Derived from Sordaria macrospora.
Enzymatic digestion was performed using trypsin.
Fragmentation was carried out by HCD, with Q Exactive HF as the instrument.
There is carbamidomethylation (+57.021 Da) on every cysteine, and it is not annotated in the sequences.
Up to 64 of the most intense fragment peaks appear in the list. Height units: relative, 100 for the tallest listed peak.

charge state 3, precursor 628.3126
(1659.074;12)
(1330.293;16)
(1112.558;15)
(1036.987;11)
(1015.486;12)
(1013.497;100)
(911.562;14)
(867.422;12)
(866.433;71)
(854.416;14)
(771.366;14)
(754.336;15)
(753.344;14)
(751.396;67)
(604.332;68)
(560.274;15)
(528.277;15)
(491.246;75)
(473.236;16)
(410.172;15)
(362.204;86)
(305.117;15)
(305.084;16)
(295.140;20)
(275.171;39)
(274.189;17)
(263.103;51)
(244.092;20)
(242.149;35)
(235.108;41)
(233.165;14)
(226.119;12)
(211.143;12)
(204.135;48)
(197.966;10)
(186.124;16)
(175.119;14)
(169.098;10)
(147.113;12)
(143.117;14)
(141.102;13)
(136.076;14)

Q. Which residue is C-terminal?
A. Lysine, K.

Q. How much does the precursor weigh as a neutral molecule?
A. Multiplying (m/z − 1.00728) by 3 gives a neutral mass of 1881.916 Da.

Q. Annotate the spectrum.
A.
147.113 → y(1) +K
204.135 → y(2) +G
275.171 → y(3) +A
362.204 → y(4) +S
491.246 → y(5) +E
604.332 → y(6) +L
751.396 → y(7) +F
866.433 → y(8) +D
1013.497 → y(9) +F
1112.558 → y(10) +V
242.149 → b(3) +AGI
528.277 → b(6) +ATN
771.366 → b(8) +NE
186.124 → y(2)-H2O
473.236 → y(5)-H2O
753.344 → b(8)-H2O
754.336 → b(8)-NH3
235.108 → FD-CO internal
244.092 → NE internal
263.103 → FD internal
410.172 → FDF internal

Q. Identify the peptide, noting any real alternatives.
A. AGIATNNEVFDFLESAGK (99%)

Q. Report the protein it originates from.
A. Aconitate hydratase, mitochondrial (SMACR_05601, A0A8S8ZDA9), residues 156 to 173.